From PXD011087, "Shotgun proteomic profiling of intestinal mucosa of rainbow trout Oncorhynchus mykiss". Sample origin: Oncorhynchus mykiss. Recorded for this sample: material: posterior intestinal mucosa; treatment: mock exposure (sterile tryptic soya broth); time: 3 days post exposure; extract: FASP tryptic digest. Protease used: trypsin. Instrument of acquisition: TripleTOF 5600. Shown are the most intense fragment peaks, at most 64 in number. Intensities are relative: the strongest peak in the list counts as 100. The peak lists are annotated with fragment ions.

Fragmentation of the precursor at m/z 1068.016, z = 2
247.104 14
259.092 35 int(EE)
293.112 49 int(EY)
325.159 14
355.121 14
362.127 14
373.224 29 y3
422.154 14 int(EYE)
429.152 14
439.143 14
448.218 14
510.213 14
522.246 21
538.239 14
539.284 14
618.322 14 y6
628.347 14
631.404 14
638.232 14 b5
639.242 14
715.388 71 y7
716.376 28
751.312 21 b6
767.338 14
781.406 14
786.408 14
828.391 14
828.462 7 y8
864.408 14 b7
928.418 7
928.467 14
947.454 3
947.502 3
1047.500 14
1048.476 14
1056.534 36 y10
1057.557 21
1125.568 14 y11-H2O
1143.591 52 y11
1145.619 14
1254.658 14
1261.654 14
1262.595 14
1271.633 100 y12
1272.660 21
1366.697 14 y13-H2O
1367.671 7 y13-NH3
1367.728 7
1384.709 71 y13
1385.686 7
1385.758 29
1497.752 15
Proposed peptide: SEYEEILQSNNLPSSATPR, confident, 99%
Mods: none | Theoretical neutral mass: 2134.0178 Da | Precursor neutral mass: 2134.017 Da | Residues whose order the peaks leave open: S1-E5, S14-A16, T17-R19